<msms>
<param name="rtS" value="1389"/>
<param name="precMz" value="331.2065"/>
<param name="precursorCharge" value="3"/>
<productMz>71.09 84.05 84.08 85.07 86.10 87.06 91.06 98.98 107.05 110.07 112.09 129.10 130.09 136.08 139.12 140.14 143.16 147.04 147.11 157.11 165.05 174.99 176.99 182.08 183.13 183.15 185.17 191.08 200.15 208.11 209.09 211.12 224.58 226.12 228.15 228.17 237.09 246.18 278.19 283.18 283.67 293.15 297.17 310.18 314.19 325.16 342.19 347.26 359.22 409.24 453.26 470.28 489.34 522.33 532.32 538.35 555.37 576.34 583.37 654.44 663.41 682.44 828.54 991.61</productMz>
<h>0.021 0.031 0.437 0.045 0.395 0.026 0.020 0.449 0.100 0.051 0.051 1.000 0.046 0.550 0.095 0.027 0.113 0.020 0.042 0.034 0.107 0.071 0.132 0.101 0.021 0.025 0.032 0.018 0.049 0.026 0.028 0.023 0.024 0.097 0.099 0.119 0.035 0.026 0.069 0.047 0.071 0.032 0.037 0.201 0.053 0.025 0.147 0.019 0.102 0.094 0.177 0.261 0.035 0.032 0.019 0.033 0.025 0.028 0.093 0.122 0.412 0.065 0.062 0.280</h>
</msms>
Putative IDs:
1) RANKLVKY - 0.99
PTMs: none
Elemental formula: C45H78N14O11
Share of listed intensity explained: 48%
Cleavages seen: 6 of 7
Assignments: 84.08 [immonium K-NH3] | 86.10 [immonium L/I] | 87.06 [immonium N] | 112.09 [immonium R-NH3] | 136.08 [immonium Y] | 182.08 [y1+] | 200.15 [a2+] | 211.12 [b2-NH3+] | 228.15 [b2+] | 283.18 [b5-H2O++] | 283.67 [b5-NH3++] | 293.15 [y2-NH3+] | 310.18 [y2+] | 314.19 [a3+] | 325.16 [b3-NH3+] | 342.19 [b3+] | 409.24 [y3+] | 453.26 [b4-NH3+] | 470.28 [b4+] | 522.33 [y4+] | 555.37 [a5+] | 583.37 [b5+] | 654.44 [a6+] | 682.44 [b6+] | 991.61 [precursor+]

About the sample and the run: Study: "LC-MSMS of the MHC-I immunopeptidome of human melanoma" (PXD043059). The sample was obtained from Homo sapiens. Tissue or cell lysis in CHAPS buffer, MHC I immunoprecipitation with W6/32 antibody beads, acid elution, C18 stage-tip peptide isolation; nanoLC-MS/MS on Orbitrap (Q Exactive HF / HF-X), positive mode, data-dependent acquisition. No digest: the peptides were measured without adding a protease.